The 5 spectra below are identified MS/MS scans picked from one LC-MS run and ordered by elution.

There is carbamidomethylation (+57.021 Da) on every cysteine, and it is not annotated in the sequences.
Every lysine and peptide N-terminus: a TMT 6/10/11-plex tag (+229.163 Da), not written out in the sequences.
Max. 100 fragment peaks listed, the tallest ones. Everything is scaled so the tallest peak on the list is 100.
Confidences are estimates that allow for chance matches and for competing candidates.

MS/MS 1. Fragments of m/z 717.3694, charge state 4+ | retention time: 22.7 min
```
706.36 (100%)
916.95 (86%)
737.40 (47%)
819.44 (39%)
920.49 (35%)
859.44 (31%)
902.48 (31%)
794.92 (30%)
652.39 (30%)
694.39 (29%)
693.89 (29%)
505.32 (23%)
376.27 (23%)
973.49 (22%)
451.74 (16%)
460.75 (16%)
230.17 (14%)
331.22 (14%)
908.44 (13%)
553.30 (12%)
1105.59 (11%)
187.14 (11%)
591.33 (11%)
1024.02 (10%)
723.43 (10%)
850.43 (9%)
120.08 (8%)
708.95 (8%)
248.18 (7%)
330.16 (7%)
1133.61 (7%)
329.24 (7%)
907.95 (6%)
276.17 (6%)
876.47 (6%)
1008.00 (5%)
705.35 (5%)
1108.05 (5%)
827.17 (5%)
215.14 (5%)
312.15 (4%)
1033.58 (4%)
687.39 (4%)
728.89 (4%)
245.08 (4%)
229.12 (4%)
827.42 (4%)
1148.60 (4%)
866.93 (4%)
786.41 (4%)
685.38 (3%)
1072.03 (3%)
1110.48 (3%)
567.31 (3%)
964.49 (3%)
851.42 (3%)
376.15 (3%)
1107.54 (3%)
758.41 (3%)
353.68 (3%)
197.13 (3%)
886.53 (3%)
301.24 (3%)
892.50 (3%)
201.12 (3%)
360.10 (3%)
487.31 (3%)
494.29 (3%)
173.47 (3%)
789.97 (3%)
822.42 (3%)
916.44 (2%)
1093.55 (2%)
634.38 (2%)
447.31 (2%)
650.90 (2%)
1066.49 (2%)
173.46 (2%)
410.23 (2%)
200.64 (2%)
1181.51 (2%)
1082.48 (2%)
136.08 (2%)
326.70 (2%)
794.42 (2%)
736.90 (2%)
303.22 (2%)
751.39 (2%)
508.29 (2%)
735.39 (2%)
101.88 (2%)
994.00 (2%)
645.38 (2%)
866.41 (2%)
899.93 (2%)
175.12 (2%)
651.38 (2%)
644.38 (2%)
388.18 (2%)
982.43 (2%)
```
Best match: TPYDITIDEDSPRPGQQAFEK selected as M+1
Confidence: near certain
Also possible: none in contention
PTMs: only the fixed ones
Protein: Phosphotransferase (CTHT_0057190, G0SCG9)
Measured neutral mass: 2865.448 Da (M+1 peak)
Fragment annotation: 120.08 = immonium F; 136.08 = immonium Y; 187.14 = internal IT-CO; 197.13 = internal IT-H2O; 201.12 = internal DI-CO; 215.14 = internal IT; 229.12 = internal DI; 230.17 = intact tag; 245.08 = internal DE; 303.22 = a1; 312.15 = internal DIT-H2O; 326.70 = y3^2+; 330.16 = internal DIT; 331.22 = b1; 360.10 = internal DED; 376.15 = internal PYD; 376.27 = y1; 487.31 = y2-H2O; 505.32 = y2; 567.31 = y8^2+; 591.33 = b3; 634.38 = y3-H2O; 652.39 = y3; 685.38 = y10-NH3^2+; 693.89 = y10^2+; 694.39 = y10^2+ M+1; 706.36 = b4; 723.43 = y4; 728.89 = y11-NH3^2+; 737.40 = y11^2+; 786.41 = y12-NH3^2+; 794.92 = y12^2+; 819.44 = b5; 850.43 = y13-H2O^2+; 859.44 = y13^2+; 866.93 = b13^2+; 892.50 = a6; 902.48 = b6-H2O; 907.95 = y14-H2O^2+; 908.44 = y14-NH3^2+; 916.95 = y14^2+; 920.49 = b6; 964.49 = y15-H2O^2+; 973.49 = y15^2+; 1008.00 = b16^2+; 1024.02 = y16^2+; 1033.58 = b7; 1072.03 = b17^2+; 1107.54 = b18^2+; 1108.05 = b18^2+ M+1; 1133.61 = y8; 1148.60 = b8

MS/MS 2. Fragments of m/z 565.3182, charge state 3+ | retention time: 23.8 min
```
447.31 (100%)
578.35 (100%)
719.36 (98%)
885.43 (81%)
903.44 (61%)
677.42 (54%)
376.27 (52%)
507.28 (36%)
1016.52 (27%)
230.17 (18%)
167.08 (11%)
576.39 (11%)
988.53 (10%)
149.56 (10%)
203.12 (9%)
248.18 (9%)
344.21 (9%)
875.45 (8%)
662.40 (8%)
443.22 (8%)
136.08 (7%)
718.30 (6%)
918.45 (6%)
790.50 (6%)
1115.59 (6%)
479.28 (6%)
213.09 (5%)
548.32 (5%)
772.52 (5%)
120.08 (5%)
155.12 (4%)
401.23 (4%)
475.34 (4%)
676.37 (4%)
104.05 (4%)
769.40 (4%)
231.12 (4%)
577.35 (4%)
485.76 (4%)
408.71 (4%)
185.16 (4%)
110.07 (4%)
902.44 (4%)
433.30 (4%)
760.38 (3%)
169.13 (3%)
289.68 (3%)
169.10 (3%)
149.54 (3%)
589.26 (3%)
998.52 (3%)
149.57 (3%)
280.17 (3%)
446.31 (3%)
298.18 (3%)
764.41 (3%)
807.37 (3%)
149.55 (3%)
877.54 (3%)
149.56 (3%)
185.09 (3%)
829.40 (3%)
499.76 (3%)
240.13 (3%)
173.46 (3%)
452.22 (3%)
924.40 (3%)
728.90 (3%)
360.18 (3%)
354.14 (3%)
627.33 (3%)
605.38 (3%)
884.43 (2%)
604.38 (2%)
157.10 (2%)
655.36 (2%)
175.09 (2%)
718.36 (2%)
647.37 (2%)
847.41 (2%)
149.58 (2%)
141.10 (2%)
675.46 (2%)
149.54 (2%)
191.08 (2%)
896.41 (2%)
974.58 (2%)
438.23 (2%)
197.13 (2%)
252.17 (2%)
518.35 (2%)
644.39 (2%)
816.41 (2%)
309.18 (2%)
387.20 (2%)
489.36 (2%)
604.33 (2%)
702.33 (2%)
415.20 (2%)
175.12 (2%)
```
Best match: NYPDPSIVMAK selected as M+1
Confidence: near certain
Also possible: none in contention
PTMs: only the fixed ones
Protein: Isoleucine--tRNA ligase, cytoplasmic (CTHT_0007350, G0RYN8)
Measured neutral mass: 1692.933 Da (M+1 peak)
Fragment annotation: 104.05 = immonium M; 136.08 = immonium Y; 157.10 = internal PS-CO; 167.08 = internal PS-H2O; 185.09 = internal PS; 203.12 = internal VM-CO; 213.09 = internal PD; 230.17 = intact tag; 231.12 = internal VM; 280.17 = internal PSI-H2O; 289.68 = y3^2+; 298.18 = internal PSI; 344.21 = b1; 376.27 = y1; 447.31 = y2; 479.28 = a2; 507.28 = b2; 578.35 = y3; 604.33 = b3; 677.42 = y4; 702.33 = b4-NH3; 719.36 = b4; 790.50 = y5; 816.41 = b5; 875.45 = a6; 877.54 = y6; 885.43 = b6-H2O; 903.44 = b6; 988.53 = a7; 998.52 = b7-H2O; 1016.52 = b7; 1115.59 = b8

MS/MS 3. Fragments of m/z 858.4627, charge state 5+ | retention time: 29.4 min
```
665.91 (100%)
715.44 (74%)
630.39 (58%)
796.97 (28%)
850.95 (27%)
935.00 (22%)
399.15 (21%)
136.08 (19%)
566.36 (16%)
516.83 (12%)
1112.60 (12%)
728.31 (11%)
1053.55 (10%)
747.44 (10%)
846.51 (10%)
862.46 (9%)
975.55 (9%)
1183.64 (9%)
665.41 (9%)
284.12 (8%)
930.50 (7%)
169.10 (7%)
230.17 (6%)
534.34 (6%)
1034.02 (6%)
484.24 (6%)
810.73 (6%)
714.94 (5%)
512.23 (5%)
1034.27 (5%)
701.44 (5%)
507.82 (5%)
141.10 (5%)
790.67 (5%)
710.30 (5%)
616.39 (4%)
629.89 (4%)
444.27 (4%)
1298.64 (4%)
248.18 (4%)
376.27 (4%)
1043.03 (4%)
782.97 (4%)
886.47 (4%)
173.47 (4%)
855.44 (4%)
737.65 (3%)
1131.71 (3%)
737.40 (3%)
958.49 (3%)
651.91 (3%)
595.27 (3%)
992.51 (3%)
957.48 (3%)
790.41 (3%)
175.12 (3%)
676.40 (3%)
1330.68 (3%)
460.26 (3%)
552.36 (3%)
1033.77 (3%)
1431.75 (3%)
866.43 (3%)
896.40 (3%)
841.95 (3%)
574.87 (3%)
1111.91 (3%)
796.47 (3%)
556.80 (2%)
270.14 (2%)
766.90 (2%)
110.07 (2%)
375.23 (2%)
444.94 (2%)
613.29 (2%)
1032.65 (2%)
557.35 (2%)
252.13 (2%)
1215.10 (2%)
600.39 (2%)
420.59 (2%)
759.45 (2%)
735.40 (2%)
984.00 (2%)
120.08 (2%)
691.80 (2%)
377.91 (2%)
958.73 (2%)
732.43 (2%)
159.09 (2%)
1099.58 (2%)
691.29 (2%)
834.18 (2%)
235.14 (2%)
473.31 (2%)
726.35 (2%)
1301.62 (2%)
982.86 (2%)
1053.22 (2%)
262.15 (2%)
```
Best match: KGSITSVQAVYVPADDLTDPAPATTFAHLDATTVLSR selected as M+1
Confidence: near certain
Also possible: none in contention
PTMs: only the fixed ones
Protein: ATP synthase subunit beta (CTHT_0006240, G0RYC9)
Measured neutral mass: 4287.277 Da (M+1 peak)
Fragment annotation: 110.07 = immonium H; 120.08 = immonium F; 136.08 = immonium Y; 141.10 = internal PA-CO; 169.10 = internal PA; 175.12 = y1; 230.17 = intact tag; 252.13 = internal PAT-H2O; 262.15 = y2; 270.14 = internal PAT; 284.12 = internal PAD; 375.23 = y3; 399.15 = internal PADD; 473.31 = b5^2+; 507.82 = b6-H2O^2+; 512.23 = internal PADDL; 516.83 = b6^2+; 556.80 = y10^2+; 557.35 = b7-H2O^2+; 566.36 = b7^2+; 613.29 = internal PADDLT; 630.39 = b8^2+; 665.91 = b9^2+; 676.40 = y6; 715.44 = b10^2+; 747.44 = y7; 766.90 = y14^2+; 796.97 = b11^2+; 841.95 = y16-H2O^2+; 846.51 = b12^2+; 850.95 = y16^2+; 862.46 = y8; 886.47 = y17^2+; 935.00 = y18^2+; 975.55 = y9; 984.00 = y19-NH3^2+; 992.51 = y19^2+; 1032.65 = b6; 1034.02 = y20-H2O^2+; 1043.03 = y20^2+; 1099.58 = y21^2+; 1112.60 = y10; 1131.71 = b7; 1183.64 = y11; 1298.64 = y25^2+; 1431.75 = y13

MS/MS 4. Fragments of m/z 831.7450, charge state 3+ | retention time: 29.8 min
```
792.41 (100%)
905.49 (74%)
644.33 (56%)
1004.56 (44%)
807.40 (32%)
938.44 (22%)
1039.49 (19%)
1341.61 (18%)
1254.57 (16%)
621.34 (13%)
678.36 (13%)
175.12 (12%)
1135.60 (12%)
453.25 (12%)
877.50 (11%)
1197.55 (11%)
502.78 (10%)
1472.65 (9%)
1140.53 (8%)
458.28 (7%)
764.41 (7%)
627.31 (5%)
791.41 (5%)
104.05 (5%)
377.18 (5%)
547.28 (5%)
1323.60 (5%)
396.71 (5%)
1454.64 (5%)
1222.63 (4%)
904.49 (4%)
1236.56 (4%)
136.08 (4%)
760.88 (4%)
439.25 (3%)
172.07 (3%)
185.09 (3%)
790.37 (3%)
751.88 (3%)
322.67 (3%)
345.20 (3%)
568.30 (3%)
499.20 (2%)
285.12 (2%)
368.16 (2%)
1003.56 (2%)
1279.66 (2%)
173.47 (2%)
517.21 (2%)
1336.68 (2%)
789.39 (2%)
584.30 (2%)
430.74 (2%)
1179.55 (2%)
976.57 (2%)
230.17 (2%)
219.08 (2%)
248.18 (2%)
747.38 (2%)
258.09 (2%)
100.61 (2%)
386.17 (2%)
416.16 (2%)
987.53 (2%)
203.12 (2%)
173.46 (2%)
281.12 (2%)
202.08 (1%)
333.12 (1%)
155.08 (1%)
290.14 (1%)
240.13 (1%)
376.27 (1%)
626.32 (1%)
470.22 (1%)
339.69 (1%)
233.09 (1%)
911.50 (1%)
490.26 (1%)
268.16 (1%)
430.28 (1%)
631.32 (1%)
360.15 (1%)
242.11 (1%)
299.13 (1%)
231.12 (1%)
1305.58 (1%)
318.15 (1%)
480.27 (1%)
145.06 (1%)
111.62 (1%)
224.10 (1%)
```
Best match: DLYGNIVM(+15.99)SGGTTMYPGLSDR selected as M+1
Confidence: very likely
Also possible: none in contention
PTMs: oxidation on M8
Protein: Actin (CTHT_0062070, G0SE15)
Measured neutral mass: 2492.213 Da (M+1 peak)
Fragment annotation: 104.05 = immonium M; 136.08 = immonium Y; 145.06 = internal SG; 155.08 = internal PG; 172.07 = internal GN; 175.12 = y1; 202.08 = internal SGG; 230.17 = intact tag; 233.09 = internal TM; 268.16 = internal PGL; 290.14 = y2; 318.15 = internal YPG; 322.67 = y6^2+; 345.20 = b1; 360.15 = y3-NH3; 377.18 = y3; 430.28 = a2; 458.28 = b2; 470.22 = internal PGLSD; 490.26 = y4; 547.28 = y5; 621.34 = b3; 626.32 = y6-H2O; 627.31 = y6-NH3; 644.33 = y6; 678.36 = b4; 764.41 = a5; 789.39 = y7-H2O; 790.37 = y7-NH3; 792.41 = b5; 807.40 = y7; 877.50 = a6; 905.49 = b6; 938.44 = y8; 976.57 = a7; 987.53 = b7-NH3; 1004.56 = b7; 1039.49 = y9; 1140.53 = y10; 1179.55 = y11-H2O; 1197.55 = y11; 1236.56 = y12-H2O; 1254.57 = y12; 1323.60 = y13-H2O; 1341.61 = y13

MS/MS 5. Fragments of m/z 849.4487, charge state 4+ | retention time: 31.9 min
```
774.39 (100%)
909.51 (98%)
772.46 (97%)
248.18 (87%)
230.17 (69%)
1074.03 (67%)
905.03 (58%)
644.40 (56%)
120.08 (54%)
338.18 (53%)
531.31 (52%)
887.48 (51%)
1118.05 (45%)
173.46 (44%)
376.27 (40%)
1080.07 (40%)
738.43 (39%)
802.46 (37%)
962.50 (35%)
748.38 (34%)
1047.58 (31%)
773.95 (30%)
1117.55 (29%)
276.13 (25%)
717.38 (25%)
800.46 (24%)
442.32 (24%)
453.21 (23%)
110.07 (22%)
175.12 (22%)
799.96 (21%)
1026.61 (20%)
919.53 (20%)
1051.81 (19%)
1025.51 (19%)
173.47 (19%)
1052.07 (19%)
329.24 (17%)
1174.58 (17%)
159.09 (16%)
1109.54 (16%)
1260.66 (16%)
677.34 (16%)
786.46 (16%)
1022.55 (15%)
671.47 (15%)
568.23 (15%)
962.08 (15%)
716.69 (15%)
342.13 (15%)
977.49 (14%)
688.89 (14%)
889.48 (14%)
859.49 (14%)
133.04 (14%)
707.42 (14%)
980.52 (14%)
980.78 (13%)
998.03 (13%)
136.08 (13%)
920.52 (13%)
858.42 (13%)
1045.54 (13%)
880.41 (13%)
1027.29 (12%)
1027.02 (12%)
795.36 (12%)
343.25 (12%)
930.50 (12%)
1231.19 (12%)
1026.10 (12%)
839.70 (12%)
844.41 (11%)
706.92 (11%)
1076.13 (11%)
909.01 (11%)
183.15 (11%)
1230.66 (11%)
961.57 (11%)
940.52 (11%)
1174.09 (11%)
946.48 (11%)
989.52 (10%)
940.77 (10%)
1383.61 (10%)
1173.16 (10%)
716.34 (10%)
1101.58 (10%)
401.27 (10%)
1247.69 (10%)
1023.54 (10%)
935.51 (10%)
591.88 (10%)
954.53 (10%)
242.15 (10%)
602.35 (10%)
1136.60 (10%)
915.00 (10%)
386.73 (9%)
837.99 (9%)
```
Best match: IGMIQFQLSPPKPDMENTIQVN(+0.98)DYR selected as M+1
Confidence: very likely
Also possible: none in contention
PTMs: deamidation on N22
Protein: T-complex protein 1 subunit delta (CTHT_0054460, G0SBR0)
Measured neutral mass: 3393.766 Da (M+1 peak)
Fragment annotation: 120.08 = immonium F; 136.08 = immonium Y; 175.12 = y1; 230.17 = intact tag; 338.18 = y2; 343.25 = b1; 453.21 = y3; 531.31 = b3; 568.23 = y4; 644.40 = b4; 772.46 = b5; 795.36 = y6; 919.53 = b6; 1025.51 = y15^2+; 1047.58 = b7; 1074.03 = y16^2+; 1117.55 = y17^2+; 1118.05 = y17^2+ M+1; 1174.09 = y18^2+; 1174.58 = y18^2+ M+1; 1230.66 = b9-NH3; 1247.69 = b9; 1383.61 = y11

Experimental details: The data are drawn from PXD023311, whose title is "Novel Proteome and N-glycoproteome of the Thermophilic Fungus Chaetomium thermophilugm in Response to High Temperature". The sample analysed here came from Thermochaetoides thermophila. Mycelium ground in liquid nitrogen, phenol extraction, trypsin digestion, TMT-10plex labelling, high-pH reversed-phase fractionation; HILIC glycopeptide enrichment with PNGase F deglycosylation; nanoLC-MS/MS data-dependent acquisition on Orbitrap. Recorded for this sample: strain: CGMCC 3.17990; material: mycelium; medium: CCM medium; time: 3 days growth; temperature: 30, 50 and 55 °C mixed in one TMT set; fraction: 10. Digestion was done with trypsin. Run on Q Exactive Plus, fragmented with HCD.